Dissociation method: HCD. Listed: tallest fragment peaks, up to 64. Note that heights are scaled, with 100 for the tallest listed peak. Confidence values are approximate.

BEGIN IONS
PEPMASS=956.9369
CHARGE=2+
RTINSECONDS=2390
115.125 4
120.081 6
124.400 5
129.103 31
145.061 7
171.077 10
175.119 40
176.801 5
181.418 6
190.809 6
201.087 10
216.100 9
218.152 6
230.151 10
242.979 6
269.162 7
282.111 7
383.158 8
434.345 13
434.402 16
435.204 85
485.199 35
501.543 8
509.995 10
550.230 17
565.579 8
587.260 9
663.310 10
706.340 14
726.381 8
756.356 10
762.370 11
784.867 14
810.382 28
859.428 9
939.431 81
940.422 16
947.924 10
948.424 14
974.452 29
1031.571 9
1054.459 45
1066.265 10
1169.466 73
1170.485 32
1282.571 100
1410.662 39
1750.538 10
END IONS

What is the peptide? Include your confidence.
#1 SGAEGTKLDDEFLDMER, probability 99%

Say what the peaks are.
{"Imm-F": 120.081, "b2": 145.061, "y1": 175.119, "AE internal": 201.087, "b3": 216.100, "TK internal": 230.151, "y3": 435.204, "b6-H2O": 485.199, "y4": 550.230, "y5": 663.310, "b8-H2O": 726.381, "y12++": 756.356, "y13++": 784.867, "y6": 810.382, "b9": 859.428, "y7": 939.431, "precursor-H2O++": 947.924, "precursor-NH3++": 948.424, "b10": 974.452, "y8": 1054.459, "y9": 1169.466, "y10": 1282.571, "y11": 1410.662}

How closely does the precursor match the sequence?
theoretical_mz=956.9333; error=+3.8 ppm.

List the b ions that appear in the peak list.
b2, b3, b9 and b10.

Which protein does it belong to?
Endophilin-A3 (SH3GL3, Q99963), residues 22 to 38.